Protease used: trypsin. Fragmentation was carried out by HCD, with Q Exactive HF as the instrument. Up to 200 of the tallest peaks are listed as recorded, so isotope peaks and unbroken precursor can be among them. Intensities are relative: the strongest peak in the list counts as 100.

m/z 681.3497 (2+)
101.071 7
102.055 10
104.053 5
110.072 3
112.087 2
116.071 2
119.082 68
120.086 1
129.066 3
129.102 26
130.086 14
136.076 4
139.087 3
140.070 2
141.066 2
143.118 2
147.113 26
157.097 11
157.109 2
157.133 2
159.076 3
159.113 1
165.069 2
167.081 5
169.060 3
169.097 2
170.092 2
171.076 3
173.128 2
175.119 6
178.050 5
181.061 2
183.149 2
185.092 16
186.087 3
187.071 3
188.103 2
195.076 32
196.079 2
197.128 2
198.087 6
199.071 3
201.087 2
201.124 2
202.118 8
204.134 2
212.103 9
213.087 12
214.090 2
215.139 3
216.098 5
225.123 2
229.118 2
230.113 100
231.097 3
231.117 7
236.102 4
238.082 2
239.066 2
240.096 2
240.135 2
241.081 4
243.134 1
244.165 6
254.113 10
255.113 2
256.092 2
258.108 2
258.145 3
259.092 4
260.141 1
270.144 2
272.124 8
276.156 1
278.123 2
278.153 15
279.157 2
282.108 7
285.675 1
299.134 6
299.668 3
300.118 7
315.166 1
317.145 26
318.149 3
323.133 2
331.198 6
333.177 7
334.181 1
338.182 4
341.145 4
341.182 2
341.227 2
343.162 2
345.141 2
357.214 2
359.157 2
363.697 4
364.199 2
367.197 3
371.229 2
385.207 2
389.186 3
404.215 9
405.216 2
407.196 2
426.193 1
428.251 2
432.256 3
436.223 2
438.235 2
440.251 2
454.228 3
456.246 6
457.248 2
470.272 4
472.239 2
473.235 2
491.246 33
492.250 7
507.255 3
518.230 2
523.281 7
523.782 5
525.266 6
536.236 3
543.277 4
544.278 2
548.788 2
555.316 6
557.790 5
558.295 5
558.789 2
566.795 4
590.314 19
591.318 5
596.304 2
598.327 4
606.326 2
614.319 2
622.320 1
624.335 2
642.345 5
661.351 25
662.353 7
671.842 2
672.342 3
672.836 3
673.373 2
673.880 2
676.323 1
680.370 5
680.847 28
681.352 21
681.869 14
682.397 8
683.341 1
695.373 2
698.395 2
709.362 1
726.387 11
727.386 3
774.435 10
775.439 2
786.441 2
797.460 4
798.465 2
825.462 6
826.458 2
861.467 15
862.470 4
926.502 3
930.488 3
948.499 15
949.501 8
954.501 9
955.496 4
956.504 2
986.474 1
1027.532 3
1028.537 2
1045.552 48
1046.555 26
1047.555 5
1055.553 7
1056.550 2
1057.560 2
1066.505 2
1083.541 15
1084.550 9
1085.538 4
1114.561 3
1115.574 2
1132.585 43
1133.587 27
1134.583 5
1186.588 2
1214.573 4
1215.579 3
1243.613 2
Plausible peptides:
- TQSPSSLAVSAGEK | 0.99
Modified residues: none | Chemical formula: C56H96N16O23 | Precursor mass error: +1.0 ppm | Matched intensity: 60% | Cleavages seen: 12 of 13 | Cleavage: one end was not made by the enzyme | Residues the ladder does not order: T1-Q2
Peak identities: 147.113 is y1 +K, 276.156 is y2 +E, 333.177 is y3 +G, 404.215 is y4 +A, 491.246 is y5 +S, 590.314 is y6 +V, 661.351 is y7 +A, 774.435 is y8 +L, 861.467 is y9 +S, 948.499 is y10 +S, 1045.552 is y11 +P, 523.281 is y11^2, 1132.585 is y12 +S, 566.795 is y12^2, 230.113 is b2 +TQ, 317.145 is b3 +S, 129.102 is y1-H2O, 130.086 is y1-NH3, 258.145 is y2-H2O, 315.166 is y3-H2O, 473.235 is y5-H2O, 930.488 is y10-H2O, 1027.532 is y11-H2O, 557.790 is y12-H2O^2, 1243.613 is y13-NH3, 212.103 is b2-H2O, 213.087 is b2-NH3, 299.134 is b3-H2O, 300.118 is b3-NH3, 683.341 is b7-H2O, 202.118 is a2, 672.342 is prec-H2O^2, 681.352 is prec^2, 129.066 is internal-AG, 141.066 is internal-SA-H2O, 157.097 is internal-SP-CO, 159.076 is internal-SA, 167.081 is internal-SP-H2O, 169.060 is internal-GE-H2O, 173.128 is internal-SL-CO, 185.092 is internal-SP, 187.071 is internal-GE, 188.103 is internal-QS-CO, 198.087 is internal-QS-H2O, 201.124 is internal-SL, 216.098 is internal-QS, 240.096 is internal-AGE-H2O, 254.113 is internal-SPS-H2O, 258.108 is internal-AGE, 272.124 is internal-SPS, 345.141 is internal-SAGE, 359.157 is internal-SPSS, 371.229 is internal-SLAV, 385.207 is internal-PSSL, 456.246 is internal-PSSLA, 555.316 is internal-PSSLAV, 101.071 is imm Q, 102.055 is imm E, 214.090 is b2-NH3 iso1, 231.117 is b2 iso1, 318.149 is b3 iso1, 334.181 is y3 iso1, 405.216 is y4 iso1, 457.248 is internal-PSSLA iso1, 492.250 is y5 iso1, 523.782 is y11^2 iso1, 558.295 is y12-H2O^2 iso1, 591.318 is y6 iso1, 662.353 is y7 iso1, 775.439 is y8 iso1, 862.470 is y9 iso1, 949.501 is y10 iso1, 1028.537 is y11-H2O iso1, 1046.555 is y11 iso1, 1047.555 is y11 iso2, 1133.587 is y12 iso1, 1134.583 is y12 iso2